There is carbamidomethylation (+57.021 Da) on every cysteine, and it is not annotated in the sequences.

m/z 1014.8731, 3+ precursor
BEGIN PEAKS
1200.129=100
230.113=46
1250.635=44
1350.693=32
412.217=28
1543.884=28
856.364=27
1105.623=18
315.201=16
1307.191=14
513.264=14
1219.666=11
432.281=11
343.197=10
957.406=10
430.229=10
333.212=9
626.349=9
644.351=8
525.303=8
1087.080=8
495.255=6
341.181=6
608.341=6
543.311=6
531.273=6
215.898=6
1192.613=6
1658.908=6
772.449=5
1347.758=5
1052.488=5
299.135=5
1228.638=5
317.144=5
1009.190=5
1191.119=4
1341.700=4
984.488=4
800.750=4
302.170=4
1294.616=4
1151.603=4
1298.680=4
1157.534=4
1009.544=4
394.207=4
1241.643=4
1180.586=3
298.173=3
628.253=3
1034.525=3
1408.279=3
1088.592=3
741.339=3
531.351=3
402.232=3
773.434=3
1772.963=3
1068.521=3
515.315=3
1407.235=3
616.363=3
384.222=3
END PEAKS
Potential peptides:
* TGAISLTPEGSQELDPVKNPSYNLVVSVK - 99%
PTMs: none | Chemical formula: C134H220N34O46 | Calculated monoisotopic mass: 3041.5921 Da | Mass error: +1.8 ppm | Share of listed intensity explained: 76% | Backbone bonds with an ion: 15 of 28 | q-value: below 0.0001 | Protein: Cadherin-17 (Cdh17, Q9R100) | Location: 185-213 | Observed mass: 3041.597 Da | Order taken from the database: T1-A3, G10-L14, P16-V17, P20-L24, S27-K29
Annotated peaks:
y3: 333.21
y4: 432.28
y5: 531.35
y10: 1105.62
y11: 1219.67
y12: 1347.76
y14: 1543.88
y14++: 772.45
y15: 1658.91
y20++: 1087.08
y21++: 1151.60
y22++: 1200.13
y23++: 1250.64
y24++: 1307.19
y25++: 1350.69
y26++: 1407.24
b3: 230.11
b4: 343.20
b5: 430.23
b6: 543.31
b7: 644.35
y3-H2O: 315.20
y10-NH3: 1088.59
y22-H2O++: 1191.12
y23-H2O++: 1241.64
y24-NH3++: 1298.68
y25-H2O++: 1341.70
b5-H2O: 412.22
b6-H2O: 525.30
b7-H2O: 626.35
a5: 402.23
a6: 515.32
a7: 616.36
precursor-NH3+++: 1009.19
int. NPS: 299.14
int. SLT: 302.17
int. PEGSQE: 628.25

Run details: The sample is from Mus musculus. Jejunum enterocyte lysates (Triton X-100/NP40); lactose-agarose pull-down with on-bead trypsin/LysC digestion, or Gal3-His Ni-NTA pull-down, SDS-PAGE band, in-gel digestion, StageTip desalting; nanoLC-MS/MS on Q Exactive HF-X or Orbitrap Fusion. The sample: strain: C57BL/6; material: jejunum enterocytes. Enzymatic digestion was performed using trypsin. These are HCD spectra.